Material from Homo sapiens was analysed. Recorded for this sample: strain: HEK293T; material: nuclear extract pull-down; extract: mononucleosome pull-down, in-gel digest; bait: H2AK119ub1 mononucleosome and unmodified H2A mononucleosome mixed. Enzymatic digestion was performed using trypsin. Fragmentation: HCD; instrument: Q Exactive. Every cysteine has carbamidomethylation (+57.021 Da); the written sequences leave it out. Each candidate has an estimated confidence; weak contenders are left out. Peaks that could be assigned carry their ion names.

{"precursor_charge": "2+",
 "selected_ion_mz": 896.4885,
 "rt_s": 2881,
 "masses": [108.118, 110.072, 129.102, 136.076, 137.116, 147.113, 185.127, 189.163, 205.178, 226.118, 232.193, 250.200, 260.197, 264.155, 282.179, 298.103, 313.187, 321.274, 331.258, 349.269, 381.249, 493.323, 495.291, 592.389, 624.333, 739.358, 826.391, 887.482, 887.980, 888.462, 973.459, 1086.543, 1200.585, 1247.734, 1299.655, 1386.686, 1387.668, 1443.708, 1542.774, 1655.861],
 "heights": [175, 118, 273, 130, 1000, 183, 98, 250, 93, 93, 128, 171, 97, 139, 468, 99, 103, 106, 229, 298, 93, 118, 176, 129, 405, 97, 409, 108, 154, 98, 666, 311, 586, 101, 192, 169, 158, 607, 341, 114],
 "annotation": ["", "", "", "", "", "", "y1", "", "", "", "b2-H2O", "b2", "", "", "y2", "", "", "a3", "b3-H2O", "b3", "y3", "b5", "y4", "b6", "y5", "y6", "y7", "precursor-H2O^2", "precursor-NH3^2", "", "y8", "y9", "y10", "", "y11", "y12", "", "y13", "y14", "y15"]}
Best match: K(+8.01)LVGSVNLFSDENVPR(+10.01)
Est. probability: 0.99
Alternatives: -
PTMs: a heavy SILAC label on K1 and a heavy SILAC label on R16; Molecular formula: C66[13C]12H128N16[15N]6O25; Monoisotopic mass: 1790.9646 Da; Precursor error: -1.2 ppm; Intensity explained: 66%; Bonds covered: 15 of 15; Neutral mass: 1790.962 Da; Residues whose order the peaks leave open: none